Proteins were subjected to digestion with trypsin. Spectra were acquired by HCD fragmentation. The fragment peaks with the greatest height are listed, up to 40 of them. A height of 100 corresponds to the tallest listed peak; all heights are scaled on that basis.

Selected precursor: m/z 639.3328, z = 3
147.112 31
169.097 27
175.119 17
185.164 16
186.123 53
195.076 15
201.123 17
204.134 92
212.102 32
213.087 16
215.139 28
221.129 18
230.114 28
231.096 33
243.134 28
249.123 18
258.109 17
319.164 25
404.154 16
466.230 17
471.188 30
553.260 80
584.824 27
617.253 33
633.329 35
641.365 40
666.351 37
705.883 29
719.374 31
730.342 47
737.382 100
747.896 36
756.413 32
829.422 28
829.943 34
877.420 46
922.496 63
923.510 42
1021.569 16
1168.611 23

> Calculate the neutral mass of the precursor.
The expression (m/z − 1.00728) × 3 evaluates to 1914.977 Da.

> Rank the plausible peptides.
QEFTELFVK[Carbamidomethyl]AISFDGK 90%

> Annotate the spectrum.
147.112 y_1+, 186.123 y_2-H2O+, 201.123 int. IS, 204.134 y_2+, 213.087 int. TE-H2O, 215.139 int. EL-CO, 221.129 int. FT-CO, 230.114 a_2+, 231.096 int. TE, 243.134 int. EL, 249.123 int. FT, 258.109 b_2+, 319.164 y_3+, 466.230 y_4+, 553.260 y_5+, 584.824 y_10++, 617.253 b_5-H2O+, 633.329 p-H2O+++, 641.365 y_11++, 666.351 y_6+, 705.883 y_12++, 719.374 y_7-H2O+, 730.342 b_6-H2O+, 737.382 y_7+, 747.896 y_13-NH3++, 756.413 y_13++, 829.943 y_14++, 877.420 b_7-H2O+, 922.496 y_8+, 1021.569 y_9+

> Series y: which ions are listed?
y1, y2, y3, y4, y5, y6, y7, y8, y9, y10, y11, y12, y13 and y14.

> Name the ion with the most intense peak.
m/z 737.382 is assigned as y_7+, that is, the last 7 residues (AISFDGK), charge 1+.

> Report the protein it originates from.
Large ribosomal subunit protein bL21 (rplU, Q6MGS3, Bdellovibrio bacteriovorus), residues 90 to 105.

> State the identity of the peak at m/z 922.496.
Peak m/z 922.496 -> y_8+: the last 8 residues (KAISFDGK), charge 1+.